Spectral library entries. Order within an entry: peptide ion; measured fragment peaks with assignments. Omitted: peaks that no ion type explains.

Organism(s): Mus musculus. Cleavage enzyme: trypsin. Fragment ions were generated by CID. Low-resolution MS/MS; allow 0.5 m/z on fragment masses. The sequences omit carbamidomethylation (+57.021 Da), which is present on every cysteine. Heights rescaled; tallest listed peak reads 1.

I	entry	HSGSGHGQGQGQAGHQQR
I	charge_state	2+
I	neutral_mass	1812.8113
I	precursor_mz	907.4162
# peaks
431.4 0.65 (y3)
545.2 0.18 (b6-H2O)
568.4 0.19 (y4)
625.5 0.53 (y5)
696.5 0.27 (y6)
795.6 0.95 (y16++)
806.5 0.18 (y7-H2O)
839.2 1.00 (y17++)
863.4 0.23 (y8-H2O)
881.3 0.58 (y8)
898.6 0.56 (precursor-H2O++)
933.3 0.22 (b10)
1009.5 0.18 (y9)
1066.4 0.50 (y10)
1189.7 0.21 (b13)
1246.6 0.24 (b14)
1251.5 0.41 (y12)
1252.5 0.21 (y12 M+1)
1388.5 0.31 (y13)
1445.7 0.17 (y14)
1639.6 0.20 (b17)
END
Probability: 99%